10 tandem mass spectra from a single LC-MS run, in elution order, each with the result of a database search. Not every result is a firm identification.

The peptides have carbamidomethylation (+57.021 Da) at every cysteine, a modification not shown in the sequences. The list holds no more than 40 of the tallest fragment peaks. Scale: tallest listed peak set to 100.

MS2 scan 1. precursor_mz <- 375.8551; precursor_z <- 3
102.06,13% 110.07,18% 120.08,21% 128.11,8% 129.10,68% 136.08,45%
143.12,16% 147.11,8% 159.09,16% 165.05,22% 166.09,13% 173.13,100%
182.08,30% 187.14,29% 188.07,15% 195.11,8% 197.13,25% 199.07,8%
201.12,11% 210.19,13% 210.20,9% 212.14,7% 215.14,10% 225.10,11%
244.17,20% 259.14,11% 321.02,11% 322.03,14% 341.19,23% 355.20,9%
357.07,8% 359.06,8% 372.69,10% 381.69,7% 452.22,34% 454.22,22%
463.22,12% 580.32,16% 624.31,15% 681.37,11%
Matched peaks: {"a(2)": 173.13, "immonium Y": 136.08, "y(3)": 452.22, "y(1)": 182.08, "y(5) 2+": 341.19, "y(7)-H2O 2+": 454.22, "y(4)": 580.32, "immonium E": 102.06, "y(7) 2+": 463.22, "b(2)": 201.12, "y(5)": 681.37}
Rank 1: SLEDTKNRY (0.99)
Modifications: none | Chemical formula: C47H76N14O18 | Monoisotopic mass: 1124.5462 Da | Termini: one end was not made by the enzyme

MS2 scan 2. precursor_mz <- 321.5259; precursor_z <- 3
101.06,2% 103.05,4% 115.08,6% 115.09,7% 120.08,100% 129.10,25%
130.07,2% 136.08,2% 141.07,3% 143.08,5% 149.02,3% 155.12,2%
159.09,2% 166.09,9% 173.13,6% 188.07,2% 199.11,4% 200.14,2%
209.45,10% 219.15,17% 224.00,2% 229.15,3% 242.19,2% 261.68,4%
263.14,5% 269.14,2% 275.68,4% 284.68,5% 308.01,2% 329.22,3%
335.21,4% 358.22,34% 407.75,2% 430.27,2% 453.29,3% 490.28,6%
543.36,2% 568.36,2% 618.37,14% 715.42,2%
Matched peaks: {"immonium F": 120.08, "y(6) 2+": 358.22, "a(2)": 219.15, "y(5)": 618.37, "y(1)": 166.09, "y(4)": 490.28, "y(2)": 263.14, "internal PKRA": 453.29, "y(6)": 715.42, "y(7) 2+": 407.75}
Rank 1: FVPKRAPF selected as M+1 (0.99)
Modifications: none | Chemical formula: C48H72N12O9 | Monoisotopic mass: 960.5545 Da

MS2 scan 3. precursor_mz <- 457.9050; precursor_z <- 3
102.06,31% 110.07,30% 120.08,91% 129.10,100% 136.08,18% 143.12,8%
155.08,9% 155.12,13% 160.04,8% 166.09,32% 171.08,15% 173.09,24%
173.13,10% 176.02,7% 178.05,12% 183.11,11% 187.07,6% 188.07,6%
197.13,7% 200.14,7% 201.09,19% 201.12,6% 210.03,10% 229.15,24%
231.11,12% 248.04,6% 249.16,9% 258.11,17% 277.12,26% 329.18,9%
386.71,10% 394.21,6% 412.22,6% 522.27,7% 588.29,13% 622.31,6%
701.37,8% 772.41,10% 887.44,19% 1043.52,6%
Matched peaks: {"immonium F": 120.08, "y(1)": 166.09, "immonium E": 102.06, "immonium H": 110.07, "y(2)-H2O": 277.12, "internal AE-CO": 173.09, "y(7)": 887.44, "internal AE": 201.09, "internal AEG": 258.11, "y(4)": 588.29, "b(2)-NH3": 183.11, "y(6) 2+": 386.71, "y(6)": 772.41, "b(3)": 329.18, "y(5)": 701.37, "y(9) 2+": 522.27, "b(2)": 200.14, "y(9)": 1043.52, "internal EG": 187.07, "y(11) 2+": 622.31}
Rank 1: KAEGVDAIRHEF (0.99)
Modifications: none | Chemical formula: C60H94N18O19 | Monoisotopic mass: 1370.6943 Da | Termini: one end was not made by the enzyme

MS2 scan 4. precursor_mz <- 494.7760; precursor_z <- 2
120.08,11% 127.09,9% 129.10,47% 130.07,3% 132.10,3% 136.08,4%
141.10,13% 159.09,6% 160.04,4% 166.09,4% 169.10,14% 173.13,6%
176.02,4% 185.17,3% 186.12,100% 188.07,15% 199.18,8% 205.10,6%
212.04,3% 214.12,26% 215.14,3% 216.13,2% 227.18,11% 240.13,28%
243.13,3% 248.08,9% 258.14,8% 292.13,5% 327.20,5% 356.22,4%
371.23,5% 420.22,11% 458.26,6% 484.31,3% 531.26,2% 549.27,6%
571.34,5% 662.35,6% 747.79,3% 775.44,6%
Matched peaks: {"a(2)": 186.12, "internal EK-H2O": 240.13, "b(2)": 214.12, "y(3)": 420.22, "internal IL": 227.18, "internal IL-CO": 199.18, "internal EK": 258.14, "y(5)": 662.35, "immonium W": 159.09, "internal LEKS": 458.26, "y(4)": 549.27, "y(1)": 205.10, "y(6)": 775.44, "internal LEK": 371.23, "b(3)": 327.20, "y(2)": 292.13, "internal ILE": 356.22, "internal LE": 243.13, "internal ILEK": 484.31, "internal LE-CO": 215.14, "y(4)-H2O": 531.26, "internal KS": 216.13}
Rank 1: NVILEKSW (0.99)
Modifications: none | Chemical formula: C46H73N11O13 | Monoisotopic mass: 987.5389 Da | Termini: one end was not made by the enzyme

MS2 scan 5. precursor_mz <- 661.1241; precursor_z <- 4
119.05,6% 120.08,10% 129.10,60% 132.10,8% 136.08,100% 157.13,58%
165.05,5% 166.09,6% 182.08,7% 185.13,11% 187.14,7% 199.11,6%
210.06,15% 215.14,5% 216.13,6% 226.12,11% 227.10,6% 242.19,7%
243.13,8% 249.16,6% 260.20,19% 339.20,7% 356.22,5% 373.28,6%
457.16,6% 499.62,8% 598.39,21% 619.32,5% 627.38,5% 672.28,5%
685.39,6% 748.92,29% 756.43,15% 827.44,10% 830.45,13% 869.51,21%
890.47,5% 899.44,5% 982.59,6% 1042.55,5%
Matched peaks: {"immonium Y": 136.08, "a(2)": 157.13, "y(13) 2+": 748.92, "y(5)": 598.39, "b(8)": 869.51, "y(2)": 260.20, "b(7)": 756.43, "y(14) 2+": 830.45, "internal PQ": 226.12, "b(2)": 185.13, "y(1)": 132.10, "internal LE": 243.13, "y(13) 3+": 499.62, "y(3) 2+": 187.14, "y(2)-H2O": 242.19, "internal PQI": 339.20, "internal PEDD": 457.16, "b(9)": 982.59, "internal PE-CO": 199.11, "y(3)": 373.28, "internal PE": 227.10, "internal SK": 216.13, "internal LEI": 356.22, "internal LE-CO": 215.14, "internal PEDDSK": 672.28, "b(6)": 627.38}
Rank 1: AINSKLEIIYPEDDSKKVPQIKL (0.90)
Modifications: none | Chemical formula: C120H201N29O37 | Monoisotopic mass: 2640.4738 Da | Termini: one end was not made by the enzyme

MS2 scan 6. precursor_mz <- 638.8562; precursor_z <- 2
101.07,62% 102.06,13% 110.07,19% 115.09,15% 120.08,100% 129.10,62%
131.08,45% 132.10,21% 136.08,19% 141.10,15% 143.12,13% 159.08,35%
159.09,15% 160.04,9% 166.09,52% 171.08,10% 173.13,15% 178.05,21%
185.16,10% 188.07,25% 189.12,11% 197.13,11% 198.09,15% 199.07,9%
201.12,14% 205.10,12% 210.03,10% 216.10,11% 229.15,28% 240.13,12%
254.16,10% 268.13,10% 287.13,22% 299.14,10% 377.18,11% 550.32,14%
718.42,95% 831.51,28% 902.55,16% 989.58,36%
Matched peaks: {"y(6)": 718.42, "immonium Q": 101.07, "a(2)": 131.08, "y(9)": 989.58, "b(2)": 159.08, "y(7)": 831.51, "b(3)": 287.13, "y(1)": 132.10, "immonium Y": 136.08, "y(8)": 902.55, "y(10)-H2O 2+": 550.32, "y(2)": 189.12}
Rank 1: SAQSAIPRYIGL selected as M+1 (0.99)
Modifications: none | Chemical formula: C57H94N16O17 | Monoisotopic mass: 1274.6983 Da

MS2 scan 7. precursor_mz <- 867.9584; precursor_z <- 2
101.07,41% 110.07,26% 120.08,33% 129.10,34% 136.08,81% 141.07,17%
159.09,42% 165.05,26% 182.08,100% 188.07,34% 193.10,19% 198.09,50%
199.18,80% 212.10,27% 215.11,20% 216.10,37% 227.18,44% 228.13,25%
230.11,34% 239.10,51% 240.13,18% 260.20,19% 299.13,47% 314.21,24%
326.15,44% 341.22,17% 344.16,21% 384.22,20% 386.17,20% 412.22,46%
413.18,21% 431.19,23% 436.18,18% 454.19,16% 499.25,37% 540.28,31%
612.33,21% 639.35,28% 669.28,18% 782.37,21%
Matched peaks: {"y(1)": 182.08, "immonium Y": 136.08, "a(2)": 199.18, "y(2)": 239.10, "internal GGT-H2O": 198.09, "internal PSN": 299.13, "internal PSNI": 412.22, "b(2)": 227.18, "immonium Q": 101.07, "internal GGT": 216.10, "internal PSNIQ": 540.28, "internal PSNIQV": 639.35, "internal IGG": 228.13, "b(3)": 314.21, "internal GGTQ": 344.16, "y(8)": 782.37, "b(6)": 612.33, "internal SPSN": 386.17, "y(4)-H2O": 436.18, "y(7)": 669.28, "internal IQV": 341.22, "y(4)": 454.19}
Rank 1: IISPSNIQVIGGTQSGY selected as M+1 (0.99)
Modifications: none | Chemical formula: C76H124N20O26 | Monoisotopic mass: 1732.8996 Da

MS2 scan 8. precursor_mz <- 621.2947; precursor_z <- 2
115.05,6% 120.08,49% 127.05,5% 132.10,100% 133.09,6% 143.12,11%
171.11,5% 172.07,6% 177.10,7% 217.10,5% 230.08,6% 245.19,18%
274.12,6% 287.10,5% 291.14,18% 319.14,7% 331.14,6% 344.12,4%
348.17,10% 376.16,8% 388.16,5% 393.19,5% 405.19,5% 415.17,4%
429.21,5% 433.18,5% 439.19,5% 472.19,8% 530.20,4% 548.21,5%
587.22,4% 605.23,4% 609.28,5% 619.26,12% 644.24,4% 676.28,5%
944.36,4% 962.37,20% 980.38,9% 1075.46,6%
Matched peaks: {"y(1)": 132.10, "immonium F": 120.08, "y(2)": 245.19, "a(4)": 291.14, "b(8)-H2O": 619.26, "internal GL-CO": 143.12, "a(5)": 348.17, "b(7)-H2O": 472.19, "b(5)": 376.16, "b(4)": 319.14, "internal GGD": 230.08, "b(3)": 172.07, "b(2)": 115.05, "a(6)": 405.19, "internal GGDG": 287.10, "b(6)": 433.18, "internal GL": 171.11, "b(6)-H2O": 415.17}
Rank 1: GGGFGGGFAGGDGLL selected as M+3 (0.90)
Modifications: none | Chemical formula: C55H79N15O18 | Monoisotopic mass: 1237.5728 Da

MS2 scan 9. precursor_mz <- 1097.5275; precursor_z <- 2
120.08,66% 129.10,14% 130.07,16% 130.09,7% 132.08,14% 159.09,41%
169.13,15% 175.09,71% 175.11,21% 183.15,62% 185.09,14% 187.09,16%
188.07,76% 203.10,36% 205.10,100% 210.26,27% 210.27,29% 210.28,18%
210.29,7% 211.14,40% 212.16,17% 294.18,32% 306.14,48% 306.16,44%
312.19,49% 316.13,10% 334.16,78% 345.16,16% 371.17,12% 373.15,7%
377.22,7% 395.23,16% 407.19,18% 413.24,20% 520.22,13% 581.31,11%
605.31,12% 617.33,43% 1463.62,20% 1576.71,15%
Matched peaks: {"y(1)": 205.10, "b(2)": 334.16, "immonium F": 120.08, "internal IP-CO": 183.15, "internal PIT": 312.19, "y(2)": 306.14, "a(2)": 306.16, "y(5)": 617.33, "immonium W": 159.09, "internal IP": 211.14, "internal TT": 203.10, "internal PIT-H2O": 294.18, "internal TT-CO": 175.11, "b(12)": 1463.62, "internal PITT": 413.24, "y(3)": 407.19, "y(1)-H2O": 187.09, "b(13)": 1576.71, "internal TT-H2O": 185.09, "b(4)": 520.22, "internal WE": 316.13, "internal WEG": 373.15}
Rank 1: FWEGLEDEVDKDIPITTW selected as M+1 (0.90)
Modifications: none | Chemical formula: C102H145N21O33 | Monoisotopic mass: 2192.0314 Da

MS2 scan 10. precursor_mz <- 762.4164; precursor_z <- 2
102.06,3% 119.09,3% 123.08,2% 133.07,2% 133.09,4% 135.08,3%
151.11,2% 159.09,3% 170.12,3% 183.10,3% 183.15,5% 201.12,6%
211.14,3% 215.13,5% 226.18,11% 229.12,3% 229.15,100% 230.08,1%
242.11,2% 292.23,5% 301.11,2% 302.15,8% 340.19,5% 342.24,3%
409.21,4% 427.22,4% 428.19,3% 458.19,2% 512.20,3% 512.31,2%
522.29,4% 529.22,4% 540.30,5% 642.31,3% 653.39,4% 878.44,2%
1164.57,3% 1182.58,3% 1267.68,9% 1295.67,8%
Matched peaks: {"y(2)": 229.15, "a(12)": 1267.68, "b(12)": 1295.67, "a(2)": 201.12, "internal PIE": 340.19, "internal PIESL": 540.30, "y(6)-H2O": 653.39, "internal PIES": 427.22, "y(2)-H2O": 211.14, "b(5)-H2O": 512.20, "b(2)": 229.12, "immonium E": 102.06, "y(3)": 342.24, "b(11)-H2O": 1164.57, "b(11)": 1182.58}
Rank 1: DLN(deam)DALPIESLLPL (0.30); alternatively DLNDALPIESLLPL selected as M+1 (0.30)

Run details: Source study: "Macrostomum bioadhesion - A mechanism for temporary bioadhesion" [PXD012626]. Organism: Macrostomum lignano. Conditions of this sample: strain: DV1; material: adhesive footprints. The digestion used chymotrypsin. The instrument was Q Exactive, and the fragmentation method was HCD.